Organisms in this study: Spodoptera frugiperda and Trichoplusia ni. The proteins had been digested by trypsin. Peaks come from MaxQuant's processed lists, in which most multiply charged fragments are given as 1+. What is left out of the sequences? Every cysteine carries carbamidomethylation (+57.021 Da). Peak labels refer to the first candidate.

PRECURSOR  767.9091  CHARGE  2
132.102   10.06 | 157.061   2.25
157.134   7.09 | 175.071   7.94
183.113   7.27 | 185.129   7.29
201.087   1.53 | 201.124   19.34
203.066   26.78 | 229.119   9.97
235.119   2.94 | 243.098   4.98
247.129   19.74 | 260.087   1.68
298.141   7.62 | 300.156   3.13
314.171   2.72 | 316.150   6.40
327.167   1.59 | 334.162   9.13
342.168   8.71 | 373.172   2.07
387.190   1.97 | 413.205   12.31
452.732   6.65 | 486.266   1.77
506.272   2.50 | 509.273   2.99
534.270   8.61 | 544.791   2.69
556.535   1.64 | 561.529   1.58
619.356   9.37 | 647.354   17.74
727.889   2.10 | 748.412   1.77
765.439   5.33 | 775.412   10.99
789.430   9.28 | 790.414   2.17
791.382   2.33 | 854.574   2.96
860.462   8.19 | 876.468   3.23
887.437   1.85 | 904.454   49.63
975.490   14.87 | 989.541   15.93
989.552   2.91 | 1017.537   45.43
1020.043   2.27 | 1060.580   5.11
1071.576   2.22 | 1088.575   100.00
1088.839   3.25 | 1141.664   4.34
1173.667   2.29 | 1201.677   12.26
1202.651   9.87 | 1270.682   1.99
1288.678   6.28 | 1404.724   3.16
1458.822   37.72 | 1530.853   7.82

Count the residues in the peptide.
The peptide has 14 residues.

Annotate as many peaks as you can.
132.102 → y1
157.134 → int(LA-CO)
175.071 → int(SD-CO)
185.129 → int(LA)
201.124 → a2
203.066 → int(SD)
229.119 → b2
235.119 → int(PH)
247.129 → y2
300.156 → b3
314.171 → int(ELA)
316.150 → y3-H2O
334.162 → y3
387.190 → int(ALSD)
452.732 → b8^2
506.272 → a5
509.273 → b9^2
534.270 → b5
544.791 → b10^2
619.356 → a6
647.354 → b6
775.412 → b7
904.454 → b8
989.541 → a9
1017.537 → b9
1060.580 → a10
1088.575 → b10
1270.682 → b12-H2O

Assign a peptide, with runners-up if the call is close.
#1 LDAPHIQELALSDL (99%)

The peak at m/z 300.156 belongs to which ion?
The signal at m/z 300.156 corresponds to b3, namely the first 3 residues (LDA), charge 1+.

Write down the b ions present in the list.
b2, b3, b5, b6, b7, b8, b9 and b10.

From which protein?
Diamine acetyltransferase 2-like (LOC113493024, A0A7E5VE66, Trichoplusia ni), residues 160 to 173.

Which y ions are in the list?
y1, y2 and y3.